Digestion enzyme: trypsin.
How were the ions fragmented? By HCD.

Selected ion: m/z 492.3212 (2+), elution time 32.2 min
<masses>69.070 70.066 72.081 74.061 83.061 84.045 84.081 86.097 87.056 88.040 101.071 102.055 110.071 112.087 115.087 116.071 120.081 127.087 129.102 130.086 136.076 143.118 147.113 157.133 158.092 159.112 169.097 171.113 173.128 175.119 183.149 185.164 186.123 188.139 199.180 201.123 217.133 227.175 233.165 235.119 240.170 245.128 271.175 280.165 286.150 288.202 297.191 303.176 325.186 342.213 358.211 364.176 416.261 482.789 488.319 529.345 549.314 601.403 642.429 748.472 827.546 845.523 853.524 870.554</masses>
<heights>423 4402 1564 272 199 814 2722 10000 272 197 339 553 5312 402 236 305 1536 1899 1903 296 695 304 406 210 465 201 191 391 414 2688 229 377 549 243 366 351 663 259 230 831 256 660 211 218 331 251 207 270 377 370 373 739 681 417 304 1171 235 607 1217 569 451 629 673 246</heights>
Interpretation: IGK[Carbamyl]LLLQR
How sure: 0.90
Formula: C44H82N14O11
Precursor error: -0.9 ppm
Matched intensity: 38%
Stretches of unproven order: none
Annotation: 86.10 [L/I immonium], 175.12 [y1+], 642.43 [y5+], 529.35 [y4+], 84.05 [Q-NH3 immonium], 416.26 [y3+], 853.52 [y7-NH3+], 158.09 [y1-NH3+], 112.09 [R-NH3 immonium], 171.11 [b2+], 325.19 [b3-NH3+], 342.21 [b3+], 101.07 [Q immonium], 286.15 [y2-NH3+], 143.12 [a2+], 303.18 [y2+], 870.55 [y7+]